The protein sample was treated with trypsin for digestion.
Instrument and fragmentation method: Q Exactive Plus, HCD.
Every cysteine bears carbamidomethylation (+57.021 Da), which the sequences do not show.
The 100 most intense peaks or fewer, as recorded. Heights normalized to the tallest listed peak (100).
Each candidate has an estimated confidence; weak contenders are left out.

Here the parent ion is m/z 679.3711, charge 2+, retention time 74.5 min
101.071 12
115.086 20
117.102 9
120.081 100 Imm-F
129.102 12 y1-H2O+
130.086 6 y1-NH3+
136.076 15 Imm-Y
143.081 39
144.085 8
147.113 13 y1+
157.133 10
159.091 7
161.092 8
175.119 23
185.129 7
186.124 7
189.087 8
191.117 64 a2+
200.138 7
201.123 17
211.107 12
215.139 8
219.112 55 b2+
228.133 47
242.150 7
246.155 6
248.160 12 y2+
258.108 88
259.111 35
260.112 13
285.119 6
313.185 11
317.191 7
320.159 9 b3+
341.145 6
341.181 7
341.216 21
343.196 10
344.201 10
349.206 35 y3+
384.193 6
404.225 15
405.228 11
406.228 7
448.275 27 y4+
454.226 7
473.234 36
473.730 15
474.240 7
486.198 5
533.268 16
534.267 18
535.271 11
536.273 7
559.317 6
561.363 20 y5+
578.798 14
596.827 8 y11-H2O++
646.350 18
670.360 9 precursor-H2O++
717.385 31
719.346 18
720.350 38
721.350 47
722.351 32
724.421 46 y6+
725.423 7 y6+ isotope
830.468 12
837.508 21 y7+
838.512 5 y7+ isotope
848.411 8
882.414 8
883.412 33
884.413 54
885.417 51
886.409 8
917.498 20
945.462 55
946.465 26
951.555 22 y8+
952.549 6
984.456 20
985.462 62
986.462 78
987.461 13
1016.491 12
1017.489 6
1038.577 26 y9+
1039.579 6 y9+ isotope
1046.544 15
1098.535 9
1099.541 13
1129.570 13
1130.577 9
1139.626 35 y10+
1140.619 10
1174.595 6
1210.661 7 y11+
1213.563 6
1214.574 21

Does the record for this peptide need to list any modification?
No, none.

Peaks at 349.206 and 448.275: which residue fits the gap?
For a gap of 99.069, the match is valine (V), with residue mass 99.068.

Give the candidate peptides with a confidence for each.
  FATSNLYIVTTK: firm, 99%